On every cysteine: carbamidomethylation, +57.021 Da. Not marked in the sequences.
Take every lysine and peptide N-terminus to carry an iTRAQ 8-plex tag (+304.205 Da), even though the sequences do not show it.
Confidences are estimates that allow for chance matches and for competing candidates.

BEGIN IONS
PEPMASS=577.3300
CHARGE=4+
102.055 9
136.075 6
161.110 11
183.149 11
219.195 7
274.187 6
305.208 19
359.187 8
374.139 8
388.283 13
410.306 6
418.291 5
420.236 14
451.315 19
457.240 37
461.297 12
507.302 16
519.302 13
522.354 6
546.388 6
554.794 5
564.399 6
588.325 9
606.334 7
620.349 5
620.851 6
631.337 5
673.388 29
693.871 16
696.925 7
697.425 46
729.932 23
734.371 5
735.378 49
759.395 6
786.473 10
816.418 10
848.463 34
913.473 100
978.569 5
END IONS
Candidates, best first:
- DVSEILKPGQEVEVR [0.99]
Mods: only the fixed ones | Calculated mass: 2305.3103 Da | Error: -8.4 ppm | Intensity explained: 67% | Backbone bonds with an ion: 11 of 14 | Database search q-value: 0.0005 | Organism: Phaeodactylum tricornutum | Neutral mass: 2305.291 Da | Residues the ladder does not order: E11-E13, V14-R15
Annotation:
- 274.187: y2
- 631.337: y5
- 759.395: y6
- 816.418: y7
- 913.473: y8
- 457.240: y8²⁺
- 673.388: y9²⁺
- 729.932: y10²⁺
- 786.473: y11²⁺
- 420.236: b1
- 519.302: b2
- 606.334: b3
- 735.378: b4
- 848.463: b5
- 697.425: b7²⁺
- 588.325: b3-H2O
- 546.388: internal LK
- 102.055: imm E

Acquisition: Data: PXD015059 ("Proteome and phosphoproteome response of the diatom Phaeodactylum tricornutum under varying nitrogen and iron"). Sample from Phaeodactylum tricornutum. Experimental condition: material: cells. Proteins were proteolysed with trypsin. Spectra from LTQ Orbitrap Velos.